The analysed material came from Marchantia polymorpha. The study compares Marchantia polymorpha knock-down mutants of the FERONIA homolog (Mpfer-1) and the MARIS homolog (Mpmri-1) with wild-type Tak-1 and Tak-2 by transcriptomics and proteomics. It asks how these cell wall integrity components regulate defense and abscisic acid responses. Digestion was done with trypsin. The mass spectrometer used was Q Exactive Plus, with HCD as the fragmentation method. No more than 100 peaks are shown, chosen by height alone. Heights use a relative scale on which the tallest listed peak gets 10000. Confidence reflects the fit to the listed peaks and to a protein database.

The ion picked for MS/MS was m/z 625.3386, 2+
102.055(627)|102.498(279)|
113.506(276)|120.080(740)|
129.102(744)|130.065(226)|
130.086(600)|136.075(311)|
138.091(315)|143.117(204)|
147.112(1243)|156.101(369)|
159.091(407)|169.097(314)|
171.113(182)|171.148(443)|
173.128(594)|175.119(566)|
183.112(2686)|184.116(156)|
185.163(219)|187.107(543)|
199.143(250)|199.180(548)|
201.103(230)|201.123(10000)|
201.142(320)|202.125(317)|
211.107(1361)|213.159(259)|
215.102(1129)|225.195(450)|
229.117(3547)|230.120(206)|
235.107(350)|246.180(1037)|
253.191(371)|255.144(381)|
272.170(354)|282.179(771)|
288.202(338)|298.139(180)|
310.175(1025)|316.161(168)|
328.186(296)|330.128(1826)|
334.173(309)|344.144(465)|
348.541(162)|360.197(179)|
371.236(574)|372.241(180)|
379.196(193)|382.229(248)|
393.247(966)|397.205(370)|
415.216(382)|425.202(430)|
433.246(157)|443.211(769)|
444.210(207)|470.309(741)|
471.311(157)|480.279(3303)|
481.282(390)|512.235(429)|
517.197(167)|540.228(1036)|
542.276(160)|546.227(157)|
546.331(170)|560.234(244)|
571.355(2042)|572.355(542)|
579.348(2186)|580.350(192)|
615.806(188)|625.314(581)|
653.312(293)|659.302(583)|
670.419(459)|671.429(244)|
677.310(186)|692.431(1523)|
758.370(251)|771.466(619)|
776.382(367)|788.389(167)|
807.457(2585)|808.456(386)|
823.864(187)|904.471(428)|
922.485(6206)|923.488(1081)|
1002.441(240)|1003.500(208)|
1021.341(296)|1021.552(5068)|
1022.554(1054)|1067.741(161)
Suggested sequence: EVVDDLVSFVK
Certainty: confident, 99%
Chemical formula: C57H92N12O19; Intensity explained: 72%; Backbone bonds with an ion: 9 of 10; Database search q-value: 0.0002; Precursor neutral mass: 1248.663 Da; Residues the ladder does not order: E1-V2
Matched peaks:
102.055	a1
120.080	immonium F
129.102	y1-H2O
130.086	y1-NH3
147.112	y1
169.097	int VS-H2O
171.148	int VV-CO
185.163	int LV-CO
187.107	int VS
199.143	int VV
201.123	a2
202.125	a2 13C
211.107	b2-H2O
213.159	int LV
215.102	int VD
229.117	b2
230.120	b2 13C
235.107	int SF
246.180	y2
310.175	b3-H2O
328.186	b3
330.128	int VDD
334.173	int VSF
344.144	int DDL
393.247	y3
415.216	a4
425.202	b4-H2O
443.211	b4
444.210	b4 13C
480.279	y4
481.282	y4 13C
540.228	b5-H2O
579.348	y5
580.350	y5 13C
653.312	b6-H2O
692.431	y6
807.457	y7
808.456	y7 13C
904.471	y8-H2O
922.485	y8
923.488	y8 13C
1021.552	y9
1022.554	y9 13C